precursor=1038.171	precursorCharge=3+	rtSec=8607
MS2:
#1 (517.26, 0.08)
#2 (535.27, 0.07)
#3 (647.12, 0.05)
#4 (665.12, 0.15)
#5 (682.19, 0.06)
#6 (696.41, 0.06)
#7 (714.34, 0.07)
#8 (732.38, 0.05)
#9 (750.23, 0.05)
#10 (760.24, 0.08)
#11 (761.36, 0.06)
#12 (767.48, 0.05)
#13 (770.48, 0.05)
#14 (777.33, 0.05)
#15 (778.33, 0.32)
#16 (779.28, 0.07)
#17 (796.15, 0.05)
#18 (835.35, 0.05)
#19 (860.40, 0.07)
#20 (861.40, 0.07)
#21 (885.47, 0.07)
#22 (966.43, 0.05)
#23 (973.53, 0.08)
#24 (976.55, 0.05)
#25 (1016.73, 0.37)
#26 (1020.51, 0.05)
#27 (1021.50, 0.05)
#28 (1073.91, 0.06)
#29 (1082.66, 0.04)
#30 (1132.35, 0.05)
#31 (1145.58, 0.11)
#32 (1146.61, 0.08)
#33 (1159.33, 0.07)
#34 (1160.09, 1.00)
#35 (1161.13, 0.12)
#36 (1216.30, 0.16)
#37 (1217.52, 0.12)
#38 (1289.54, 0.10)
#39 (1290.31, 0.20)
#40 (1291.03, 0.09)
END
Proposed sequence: ADNSM[Oxidation]FIGNDPVTDETMITALNALTEGKK
ID confidence: 90%
Calculated mass: 3111.4740 Da; Intensity explained: 43%; Bonds covered: 7 of 28; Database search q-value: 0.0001; Taxon: Escherichia coli; Neutral mass: 3111.491 Da; Order not fixed by the main ion series: A1-M5, I7-N9, P11-I18, T19-A20, N22-K29
Peak labels:
y19^2	1016.73
b7-NH3	778.33
y23^2	1216.30
b6-NH3	665.12
y11	1145.58
y24^2	1289.54
b5-H2O	517.26
y11 M+1	1146.61
y9	973.53
y8	860.40
b7-NH3 M+1	779.28
b5	535.27
y20^2	1073.91
b6	682.19
b8-NH3	835.35
b7-H2O	777.33
b9	966.43

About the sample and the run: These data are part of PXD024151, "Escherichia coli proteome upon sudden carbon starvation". The sample was prepared from Escherichia coli. Conditions of this sample: material: cells. Protein cleavage by trypsin. Spectra were acquired by CID fragmentation; the instrument was LTQ Orbitrap Elite. MS2 resolution: low (0.5 m/z tolerance).